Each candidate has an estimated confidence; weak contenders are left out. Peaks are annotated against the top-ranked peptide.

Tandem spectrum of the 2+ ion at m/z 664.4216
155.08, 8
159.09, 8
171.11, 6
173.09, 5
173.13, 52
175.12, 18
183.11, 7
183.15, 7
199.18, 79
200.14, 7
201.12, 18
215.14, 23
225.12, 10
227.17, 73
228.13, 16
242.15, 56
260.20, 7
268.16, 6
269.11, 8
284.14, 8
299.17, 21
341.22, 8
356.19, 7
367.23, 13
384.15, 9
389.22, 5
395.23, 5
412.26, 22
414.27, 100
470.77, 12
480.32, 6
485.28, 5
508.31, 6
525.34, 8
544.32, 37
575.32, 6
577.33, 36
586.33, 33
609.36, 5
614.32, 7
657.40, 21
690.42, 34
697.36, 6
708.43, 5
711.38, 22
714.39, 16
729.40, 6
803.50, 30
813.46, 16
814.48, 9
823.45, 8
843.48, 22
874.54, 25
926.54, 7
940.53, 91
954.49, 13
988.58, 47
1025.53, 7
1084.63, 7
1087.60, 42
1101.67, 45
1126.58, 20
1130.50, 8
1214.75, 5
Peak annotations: 260.20: y2 | 414.27: y4 | 577.33: y5 | 690.42: y6 | 803.50: y7 | 874.54: y8 | 988.58: y9 | 1101.67: y10 | 1214.75: y11 | 227.17: b2 | 525.34: b5 | 1084.63: y10-NH3 | 508.31: b5-NH3 | 199.18: a2 | 268.16: internal PGI | 299.17: internal LNA | 341.22: internal LLN | 412.26: internal LLNA
Best match: ILLNALLYPGIK
Confidence: 0.99
Mods: none; Formula: C65H110N14O15; Monoisotopic mass: 1326.8275 Da; Error: +0.9 ppm; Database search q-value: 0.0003; Observed mass: 1326.829 Da
Likely also present: LQFPWIGVVNR, 2+, precursor 664.88. Ions: 175.12: y1 | 242.15: b2 | 389.22: b3 | 544.32: y5 | 657.40: y6 | 843.48: y7 | 940.53: y8 | 1087.60: y9

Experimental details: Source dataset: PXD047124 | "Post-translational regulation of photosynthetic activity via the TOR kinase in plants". Taxonomy: Nicotiana benthamiana. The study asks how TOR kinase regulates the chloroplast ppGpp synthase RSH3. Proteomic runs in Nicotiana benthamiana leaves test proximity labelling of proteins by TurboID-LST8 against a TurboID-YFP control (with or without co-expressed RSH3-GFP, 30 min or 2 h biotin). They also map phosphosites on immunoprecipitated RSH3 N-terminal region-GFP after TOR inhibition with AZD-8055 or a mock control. Conditions of this sample: material: leaf; treatment: vehicle (DMSO). Cleavage enzyme: trypsin. MS/MS on Q Exactive, fragmentation by HCD.